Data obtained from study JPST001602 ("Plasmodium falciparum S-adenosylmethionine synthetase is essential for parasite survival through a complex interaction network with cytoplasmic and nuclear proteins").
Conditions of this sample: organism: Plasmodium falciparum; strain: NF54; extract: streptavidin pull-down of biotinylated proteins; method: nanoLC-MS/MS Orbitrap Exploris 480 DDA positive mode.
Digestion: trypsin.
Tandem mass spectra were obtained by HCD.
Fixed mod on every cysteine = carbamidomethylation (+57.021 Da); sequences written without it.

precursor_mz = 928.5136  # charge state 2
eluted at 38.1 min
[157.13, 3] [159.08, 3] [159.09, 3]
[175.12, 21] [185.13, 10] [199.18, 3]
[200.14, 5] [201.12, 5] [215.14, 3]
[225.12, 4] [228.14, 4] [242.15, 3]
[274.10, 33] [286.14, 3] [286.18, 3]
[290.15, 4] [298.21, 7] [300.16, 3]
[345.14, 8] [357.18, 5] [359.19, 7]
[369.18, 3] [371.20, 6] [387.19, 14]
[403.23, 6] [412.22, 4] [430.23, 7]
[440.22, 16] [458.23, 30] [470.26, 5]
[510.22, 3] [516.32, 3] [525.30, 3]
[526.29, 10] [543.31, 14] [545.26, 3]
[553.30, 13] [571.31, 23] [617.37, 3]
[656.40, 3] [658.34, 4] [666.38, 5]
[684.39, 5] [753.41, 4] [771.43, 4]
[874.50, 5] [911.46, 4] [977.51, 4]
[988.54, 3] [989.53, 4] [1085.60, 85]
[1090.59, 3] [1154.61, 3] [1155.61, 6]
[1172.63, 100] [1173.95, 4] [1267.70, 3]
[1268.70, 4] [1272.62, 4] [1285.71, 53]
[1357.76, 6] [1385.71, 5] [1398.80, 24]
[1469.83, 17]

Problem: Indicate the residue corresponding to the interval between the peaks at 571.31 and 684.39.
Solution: A residue mass of 113.08, that of leucine or isoleucine (L/I), matches the observed gap of 113.08.

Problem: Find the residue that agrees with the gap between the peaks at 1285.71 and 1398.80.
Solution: For a gap of 113.09, the match is leucine or isoleucine (L/I), with residue mass 113.08.

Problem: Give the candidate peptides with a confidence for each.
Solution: TGDIALLSPNGSLTIIDR
Reliability: firm
Not ruled out: none

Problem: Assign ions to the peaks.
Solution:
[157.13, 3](int IA-CO) [159.08, 3](b2) [159.09, 3](?)
[175.12, 21](y1) [185.13, 10](int IA) [199.18, 3](?)
[200.14, 5](?) [201.12, 5](int LS) [215.14, 3](int LT)
[225.12, 4](?) [228.14, 4](?) [242.15, 3](?)
[274.10, 33](b3) [286.14, 3](int GDI) [286.18, 3](?)
[290.15, 4](y2) [298.21, 7](int IAL) [300.16, 3](int DIA)
[345.14, 8](?) [357.18, 5](int GDIA) [359.19, 7](a4)
[369.18, 3](b4-H2O) [371.20, 6](?) [387.19, 14](b4)
[403.23, 6](y3) [412.22, 4](int LSPN) [430.23, 7](a5)
[440.22, 16](b5-H2O) [458.23, 30](b5) [470.26, 5](?)
[510.22, 3](?) [516.32, 3](y4) [525.30, 3](?)
[526.29, 10](?) [543.31, 14](?) [545.26, 3](?)
[553.30, 13](b6-H2O) [571.31, 23](b6) [617.37, 3](y5)
[656.40, 3](a7) [658.34, 4](?) [666.38, 5](b7-H2O)
[684.39, 5](b7) [753.41, 4](b8-H2O) [771.43, 4](b8)
[874.50, 5](y8) [911.46, 4](?) [977.51, 4](?)
[988.54, 3](y9) [989.53, 4](?) [1085.60, 85](y10)
[1090.59, 3](?) [1154.61, 3](y11-H2O) [1155.61, 6](y11-NH3)
[1172.63, 100](y11) [1173.95, 4](?) [1267.70, 3](y12-H2O)
[1268.70, 4](y12-NH3) [1272.62, 4](?) [1285.71, 53](y12)
[1357.76, 6](?) [1385.71, 5](?) [1398.80, 24](y13)
[1469.83, 17](y14)

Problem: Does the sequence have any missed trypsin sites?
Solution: It has none.

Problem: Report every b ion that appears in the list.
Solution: b2, b3, b4, b5, b6, b7 and b8.

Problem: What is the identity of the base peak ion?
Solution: At m/z 1172.63 the ion is y11, which denotes the last 11 residues (SPNGSLTIIDR), charge 1+.

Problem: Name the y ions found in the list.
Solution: y1, y2, y3, y4, y5, y8, y9, y10, y11, y12, y13 and y14.